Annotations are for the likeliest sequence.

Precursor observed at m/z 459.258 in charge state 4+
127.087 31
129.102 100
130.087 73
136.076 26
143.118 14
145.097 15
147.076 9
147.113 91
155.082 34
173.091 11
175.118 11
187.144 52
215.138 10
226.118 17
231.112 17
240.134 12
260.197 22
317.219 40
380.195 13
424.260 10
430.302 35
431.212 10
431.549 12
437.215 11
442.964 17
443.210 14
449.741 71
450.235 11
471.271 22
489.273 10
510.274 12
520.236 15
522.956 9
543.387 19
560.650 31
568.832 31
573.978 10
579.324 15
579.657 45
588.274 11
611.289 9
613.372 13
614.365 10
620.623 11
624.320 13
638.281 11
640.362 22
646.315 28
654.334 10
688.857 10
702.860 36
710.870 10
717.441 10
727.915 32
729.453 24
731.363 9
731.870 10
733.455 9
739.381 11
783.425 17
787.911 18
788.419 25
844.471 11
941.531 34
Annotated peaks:
* 147.113 = y1
* 260.197 = y2
* 317.219 = y3
* 430.302 = y4
* 543.387 = y5
* 729.453 = y7
* 844.471 = y8
* 941.531 = y9
* 471.271 = y9^2
* 727.915 = y14^2
* 560.650 = y16^3
* 579.657 = y17^3
* 155.082 = b2
* 380.195 = b4
* 437.215 = b5
* 646.315 = b13^2
* 431.212 = b13^3
* 702.860 = b14^2
* 787.911 = b16^2
* 129.102 = y1-H2O
* 130.087 = y1-NH3
* 783.425 = y15-NH3^2
* 127.087 = a2
* 226.118 = internal-PQ
* 431.549 = b13^3 iso1
* 788.419 = b16^2 iso1
Peptide: PGPQGAKEKPDGELLGIK
Estimated confidence: 99%
Modifications: none
Elemental formula: C81H136N22O26
Explained intensity: 59%
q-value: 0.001
Stretches of unproven order: P3-Q4, A6-K9, G12-E13

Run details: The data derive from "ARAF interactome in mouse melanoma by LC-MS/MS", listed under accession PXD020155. Species of origin: Mus musculus. Recorded for this sample: strain: NRAS-mutated mouse melanoma cells; material: cultured melanoma cells; medium: HAM F-12 with 10% fetal bovine serum; extract: anti-ARAF immunoprecipitation, on-bead tryptic digest. The protein sample was treated with trypsin for digestion. The peptide ions were fragmented by HCD; the mass spectrometer was Q Exactive HF-X.